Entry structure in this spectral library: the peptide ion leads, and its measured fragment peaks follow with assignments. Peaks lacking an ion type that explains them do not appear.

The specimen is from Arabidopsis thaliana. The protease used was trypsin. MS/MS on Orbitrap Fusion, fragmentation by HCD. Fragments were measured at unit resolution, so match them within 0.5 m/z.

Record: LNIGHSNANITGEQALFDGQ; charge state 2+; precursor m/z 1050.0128
204.03  470 = y2
228.04  420 = b2
319.17  366 = y3
466.23  513 = y4
517.65  298 = b10^2
535.23  257 = b5
622.17  375 = b6
807.41  833 = b8
808.58  249 = b8 M+1
842.62  296 = y16-H2O^2
921.48  730 = b9
1034.40  999 = b10
1520.85  258 = b15
Confidence: very high

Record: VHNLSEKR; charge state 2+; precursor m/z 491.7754
110.09  470 = H immonium
175.08  237 = y1
209.10  176 = a2
220.08  256 = b2-NH3
237.08  544 = b2
286.19  54 = y2-NH3
303.20  265 = y2
334.12  20 = b3-NH3
351.18  120 = b3
432.20  25 = y3
433.64  129 = y7-H2O^2 or y7-NH3^2
442.24  538 = y7^2
502.21  30 = y4-NH3
519.23  140 = y4
520.21  21 = y4 M+1
615.34  24 = y5-NH3
632.30  277 = y5
633.41  38 = y5 M+1
728.27  33 = y6-H2O
746.31  999 = y6
747.38  169 = y6 M+1
883.46  44 = y7
Confidence: very high